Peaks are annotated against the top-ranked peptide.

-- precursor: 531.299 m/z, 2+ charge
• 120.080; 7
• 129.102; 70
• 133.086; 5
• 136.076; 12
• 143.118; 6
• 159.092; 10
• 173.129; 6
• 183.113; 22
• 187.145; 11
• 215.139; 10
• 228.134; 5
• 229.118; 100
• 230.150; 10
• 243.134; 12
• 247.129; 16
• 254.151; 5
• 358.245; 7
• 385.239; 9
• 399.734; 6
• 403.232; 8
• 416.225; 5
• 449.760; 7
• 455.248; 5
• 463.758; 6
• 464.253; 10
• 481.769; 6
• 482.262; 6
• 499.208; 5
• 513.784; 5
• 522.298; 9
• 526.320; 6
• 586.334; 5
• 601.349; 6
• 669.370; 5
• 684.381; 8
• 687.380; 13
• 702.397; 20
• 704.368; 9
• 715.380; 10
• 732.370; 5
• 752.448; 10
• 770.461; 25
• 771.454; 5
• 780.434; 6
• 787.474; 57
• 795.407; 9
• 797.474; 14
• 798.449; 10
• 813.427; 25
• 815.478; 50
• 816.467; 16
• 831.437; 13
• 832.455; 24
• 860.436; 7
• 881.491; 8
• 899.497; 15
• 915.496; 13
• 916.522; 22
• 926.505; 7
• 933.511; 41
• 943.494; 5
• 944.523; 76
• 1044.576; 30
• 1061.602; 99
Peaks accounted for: y2+ (247.129), y6+ (704.368), y7+ (832.455), y8+ (933.511), b2+ (230.150), b3+ (358.245), b5+ (601.349), b6+ (702.397), b7+ (815.478), b8+ (944.523), y2-H2O+ (229.118), y8-H2O+ (915.496), b4-H2O+ (526.320), b6-H2O+ (684.381), b7-H2O+ (797.474), b7-NH3+ (798.449), b7-NH3++ (399.734), b8-H2O+ (926.505), b8-H2O++ (463.758), b8-NH3++ (464.253), a8+ (916.522), prec-H2O++ (522.298), prec+ (1061.602), TI-CO internal (187.145), TI internal (215.139), IE internal (243.134), W immonium (159.092)
Assignment: KTKWGTIEV
How sure: 0.99
Modified residues: none; Calculated monoisotopic mass: 1060.5917 Da; Backbone bonds with an ion: 7 of 8; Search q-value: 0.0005; Protein match: Septin-9 (SEPTIN9, Q9UHD8); Residues: 517-525; Taxon: Homo sapiens; Measured neutral mass: 1060.583 Da

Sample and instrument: Taxonomy: Homo sapiens. The peptides were analyzed without enzymatic digestion.